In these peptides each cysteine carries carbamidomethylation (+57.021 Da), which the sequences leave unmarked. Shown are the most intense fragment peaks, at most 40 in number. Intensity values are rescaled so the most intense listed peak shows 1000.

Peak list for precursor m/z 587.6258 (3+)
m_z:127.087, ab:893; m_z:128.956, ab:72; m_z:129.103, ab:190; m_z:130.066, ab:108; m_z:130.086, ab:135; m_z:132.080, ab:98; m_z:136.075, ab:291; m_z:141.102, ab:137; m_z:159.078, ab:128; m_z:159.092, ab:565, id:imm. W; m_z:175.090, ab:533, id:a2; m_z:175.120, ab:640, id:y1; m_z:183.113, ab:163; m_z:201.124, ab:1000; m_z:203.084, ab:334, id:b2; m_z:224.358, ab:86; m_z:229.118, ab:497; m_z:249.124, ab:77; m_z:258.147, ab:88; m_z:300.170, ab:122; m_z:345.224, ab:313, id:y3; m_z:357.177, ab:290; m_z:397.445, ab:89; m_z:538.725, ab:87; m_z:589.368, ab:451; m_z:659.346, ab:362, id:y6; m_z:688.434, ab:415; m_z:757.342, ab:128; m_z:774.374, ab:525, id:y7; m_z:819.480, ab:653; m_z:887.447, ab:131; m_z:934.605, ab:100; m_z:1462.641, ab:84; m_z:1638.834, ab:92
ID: AMIWEGSVLDANEGIR, probable, 90%
Mods: none; Calculated mass: 1759.8563 Da; Error: -0.4 ppm; Explained intensity: 33%; Backbone bonds with an ion: 5 of 15; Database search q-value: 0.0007; Taxon: Sordaria macrospora; Stretches of unproven order: A1-M2, I3-L9, A11-E13, G14-I15

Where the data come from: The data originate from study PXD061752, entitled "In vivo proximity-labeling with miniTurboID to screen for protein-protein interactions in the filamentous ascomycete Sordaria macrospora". Sample from Sordaria macrospora. Experimental condition: material: mycelium, biotin affinity-enriched proteins; medium: Biomalt maize medium. Digestion: trypsin. MS used: Q Exactive HF. These are deconvoluted peaks, so an ion of higher charge, the precursor included, can appear at its 1+ m/z.